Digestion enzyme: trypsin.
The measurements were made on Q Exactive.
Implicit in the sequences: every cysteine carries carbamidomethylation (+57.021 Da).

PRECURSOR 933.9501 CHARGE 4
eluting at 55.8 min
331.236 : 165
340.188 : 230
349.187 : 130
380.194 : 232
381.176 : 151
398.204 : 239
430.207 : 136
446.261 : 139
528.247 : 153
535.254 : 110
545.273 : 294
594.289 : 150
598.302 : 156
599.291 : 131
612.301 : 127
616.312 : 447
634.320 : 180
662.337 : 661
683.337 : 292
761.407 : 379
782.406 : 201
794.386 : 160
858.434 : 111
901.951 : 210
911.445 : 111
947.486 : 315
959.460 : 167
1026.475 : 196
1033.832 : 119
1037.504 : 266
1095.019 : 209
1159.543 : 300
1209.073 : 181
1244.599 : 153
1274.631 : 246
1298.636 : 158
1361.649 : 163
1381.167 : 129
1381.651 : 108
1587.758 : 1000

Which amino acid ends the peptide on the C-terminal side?
Lysine, i.e. K.

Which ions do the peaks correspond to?
y3+ (331.236) | y4+ (446.261) | y6+ (662.337) | y7+ (761.407) | y8+ (947.486) | y11+ (1274.631) | y12+ (1361.649) | y14+ (1587.758) | y14++ (794.386) | y15++ (858.434) | y16++ (901.951) | y17++ (959.460) | y19++ (1037.504) | y20++ (1095.019) | y21++ (1159.543) | y22++ (1209.073) | y23++ (1244.599) | y30+++ (1033.832) | b6+ (535.254) | b7+ (634.320) | b5-H2O+ (430.207) | b7-H2O+ (616.312) | b15-H2O+ (1298.636) | internal PLE (340.188)

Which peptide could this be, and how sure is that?
GTAFASVPLEGGSAAVEDGVDSKPESPTEWVSEDLAK
Confidence in the match: confident

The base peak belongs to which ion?
Peak m/z 1587.758 -> y14+: the last 14 residues (PESPTEWVSEDLAK), charge 1+.

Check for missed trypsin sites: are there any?
Zero.